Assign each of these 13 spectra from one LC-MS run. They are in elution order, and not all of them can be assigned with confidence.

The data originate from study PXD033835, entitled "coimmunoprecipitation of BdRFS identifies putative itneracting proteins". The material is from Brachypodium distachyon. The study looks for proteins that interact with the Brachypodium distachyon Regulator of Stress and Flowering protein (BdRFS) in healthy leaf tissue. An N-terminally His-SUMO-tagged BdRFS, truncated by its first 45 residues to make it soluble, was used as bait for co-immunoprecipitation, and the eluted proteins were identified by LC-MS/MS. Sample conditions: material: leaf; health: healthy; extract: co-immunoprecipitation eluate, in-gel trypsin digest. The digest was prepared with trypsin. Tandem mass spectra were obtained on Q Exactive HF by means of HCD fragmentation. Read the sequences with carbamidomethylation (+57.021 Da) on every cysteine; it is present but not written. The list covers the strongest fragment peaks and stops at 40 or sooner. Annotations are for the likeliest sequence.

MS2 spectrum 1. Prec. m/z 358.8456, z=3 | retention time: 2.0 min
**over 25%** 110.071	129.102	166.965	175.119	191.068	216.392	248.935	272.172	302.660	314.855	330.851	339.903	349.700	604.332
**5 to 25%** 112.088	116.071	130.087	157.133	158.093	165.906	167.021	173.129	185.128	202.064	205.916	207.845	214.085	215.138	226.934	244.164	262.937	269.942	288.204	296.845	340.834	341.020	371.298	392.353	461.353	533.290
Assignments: no assignments
Suggested sequence: unidentified
Observed mass: 1073.515 Da

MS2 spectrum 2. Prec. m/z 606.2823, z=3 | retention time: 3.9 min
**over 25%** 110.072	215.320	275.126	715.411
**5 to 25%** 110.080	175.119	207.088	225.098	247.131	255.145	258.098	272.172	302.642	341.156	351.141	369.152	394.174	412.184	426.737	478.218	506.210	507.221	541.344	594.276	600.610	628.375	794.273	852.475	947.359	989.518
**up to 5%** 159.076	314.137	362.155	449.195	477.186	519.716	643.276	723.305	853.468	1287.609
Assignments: no assignments
Suggested sequence: none found
Observed mass: 1815.825 Da

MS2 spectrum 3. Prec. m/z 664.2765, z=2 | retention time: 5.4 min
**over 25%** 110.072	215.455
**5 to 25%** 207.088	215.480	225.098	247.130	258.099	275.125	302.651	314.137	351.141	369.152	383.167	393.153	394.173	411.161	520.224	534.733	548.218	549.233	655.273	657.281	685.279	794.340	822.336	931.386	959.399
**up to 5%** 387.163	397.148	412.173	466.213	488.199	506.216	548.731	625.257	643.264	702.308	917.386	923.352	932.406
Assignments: no assignments
Suggested sequence: no confident match
Observed mass: 1326.538 Da

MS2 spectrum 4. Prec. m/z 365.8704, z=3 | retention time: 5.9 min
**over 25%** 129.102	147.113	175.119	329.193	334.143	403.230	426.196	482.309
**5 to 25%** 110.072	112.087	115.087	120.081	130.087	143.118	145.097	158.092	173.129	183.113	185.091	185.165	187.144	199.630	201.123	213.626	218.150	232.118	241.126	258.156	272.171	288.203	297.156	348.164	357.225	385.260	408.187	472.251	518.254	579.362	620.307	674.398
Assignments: no assignments
Suggested sequence: unknown
Observed mass: 1094.589 Da

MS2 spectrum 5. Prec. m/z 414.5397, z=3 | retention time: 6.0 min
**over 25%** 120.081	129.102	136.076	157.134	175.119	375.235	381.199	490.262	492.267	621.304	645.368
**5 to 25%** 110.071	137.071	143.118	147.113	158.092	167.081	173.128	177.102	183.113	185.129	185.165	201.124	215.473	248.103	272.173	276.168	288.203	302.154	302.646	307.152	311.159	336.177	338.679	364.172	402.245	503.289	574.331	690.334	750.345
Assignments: no assignments
Suggested sequence: unassigned
Observed mass: 1240.597 Da

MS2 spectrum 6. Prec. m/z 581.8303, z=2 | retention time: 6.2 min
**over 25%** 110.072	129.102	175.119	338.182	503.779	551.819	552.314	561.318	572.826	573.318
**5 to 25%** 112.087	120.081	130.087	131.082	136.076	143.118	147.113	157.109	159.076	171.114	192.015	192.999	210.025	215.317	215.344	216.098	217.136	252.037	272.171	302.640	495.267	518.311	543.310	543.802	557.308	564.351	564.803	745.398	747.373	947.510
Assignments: no assignments
Suggested sequence: unidentified
Observed mass: 1161.646 Da

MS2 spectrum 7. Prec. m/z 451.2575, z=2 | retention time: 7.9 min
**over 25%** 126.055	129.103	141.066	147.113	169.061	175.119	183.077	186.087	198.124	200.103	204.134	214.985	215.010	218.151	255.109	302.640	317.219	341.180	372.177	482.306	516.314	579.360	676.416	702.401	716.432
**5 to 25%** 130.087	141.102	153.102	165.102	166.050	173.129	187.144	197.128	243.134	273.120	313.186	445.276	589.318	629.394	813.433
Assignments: 129.103 -> y1-H2O; 130.087 -> y1-NH3; 147.113 -> y1; 169.061 -> b2-NH3; 186.087 -> b2; 204.134 -> y2; 255.109 -> b3-H2O; 273.120 -> b3; 313.186 -> int LAQ; 317.219 -> y3; 445.276 -> y4; 516.314 -> y5; 629.394 -> y6; 716.432 -> y7
Suggested sequence: ANSLAQLGK 98%
Monoisotopic mass: 900.5029 Da | Protein's organism: Brachypodium distachyon | Observed mass: 900.500 Da

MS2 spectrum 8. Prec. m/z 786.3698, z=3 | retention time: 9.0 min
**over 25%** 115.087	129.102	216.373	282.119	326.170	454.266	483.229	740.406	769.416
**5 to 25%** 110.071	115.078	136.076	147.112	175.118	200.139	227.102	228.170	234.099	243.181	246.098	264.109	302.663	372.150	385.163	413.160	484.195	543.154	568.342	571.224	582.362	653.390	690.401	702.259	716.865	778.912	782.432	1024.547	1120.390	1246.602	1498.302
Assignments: no assignments
Suggested sequence: unknown
Observed mass: 2356.088 Da

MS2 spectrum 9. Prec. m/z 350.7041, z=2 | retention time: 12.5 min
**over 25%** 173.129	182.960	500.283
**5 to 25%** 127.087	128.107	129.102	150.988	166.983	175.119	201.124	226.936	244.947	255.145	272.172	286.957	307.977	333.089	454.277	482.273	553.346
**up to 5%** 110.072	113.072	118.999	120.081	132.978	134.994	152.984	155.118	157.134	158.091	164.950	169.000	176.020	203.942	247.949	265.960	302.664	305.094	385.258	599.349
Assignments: no assignments
Suggested sequence: not identified
Observed mass: 699.394 Da

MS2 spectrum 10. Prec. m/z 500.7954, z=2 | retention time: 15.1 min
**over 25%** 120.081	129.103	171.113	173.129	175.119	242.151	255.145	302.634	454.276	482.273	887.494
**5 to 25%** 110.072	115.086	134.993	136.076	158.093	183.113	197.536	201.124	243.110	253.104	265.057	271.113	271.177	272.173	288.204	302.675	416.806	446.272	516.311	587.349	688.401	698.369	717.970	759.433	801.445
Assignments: 158.093 -> y1-NH3; 171.113 -> b2; 175.119 -> y1; 242.151 -> b3; 516.311 -> y4; 587.349 -> y5; 688.401 -> y6; 759.433 -> y7; 887.494 -> y9
Suggested sequence: IGAATALEVR 98%
Monoisotopic mass: 999.5713 Da | Protein's organism: Brachypodium distachyon | Observed mass: 999.576 Da

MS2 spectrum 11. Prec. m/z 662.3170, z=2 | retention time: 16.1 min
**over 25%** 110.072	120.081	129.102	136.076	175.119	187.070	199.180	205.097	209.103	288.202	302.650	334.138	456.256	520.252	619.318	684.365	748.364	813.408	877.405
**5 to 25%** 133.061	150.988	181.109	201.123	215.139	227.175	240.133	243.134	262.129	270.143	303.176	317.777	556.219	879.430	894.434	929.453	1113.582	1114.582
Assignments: no assignments
Suggested sequence: unknown
Observed mass: 1322.619 Da

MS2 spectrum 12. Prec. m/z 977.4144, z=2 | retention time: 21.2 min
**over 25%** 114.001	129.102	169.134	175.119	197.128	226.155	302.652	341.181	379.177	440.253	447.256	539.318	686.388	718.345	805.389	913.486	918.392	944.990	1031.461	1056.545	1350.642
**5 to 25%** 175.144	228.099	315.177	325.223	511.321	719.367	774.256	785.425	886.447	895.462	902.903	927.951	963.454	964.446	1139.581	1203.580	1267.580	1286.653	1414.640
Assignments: no assignments
Suggested sequence: no confident match
Observed mass: 1952.814 Da

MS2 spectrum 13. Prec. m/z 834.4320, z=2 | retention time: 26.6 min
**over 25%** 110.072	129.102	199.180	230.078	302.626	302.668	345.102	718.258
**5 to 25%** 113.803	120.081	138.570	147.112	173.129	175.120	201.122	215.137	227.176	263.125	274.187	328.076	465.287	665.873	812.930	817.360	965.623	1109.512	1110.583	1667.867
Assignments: no assignments
Suggested sequence: no confident match
Observed mass: 1666.849 Da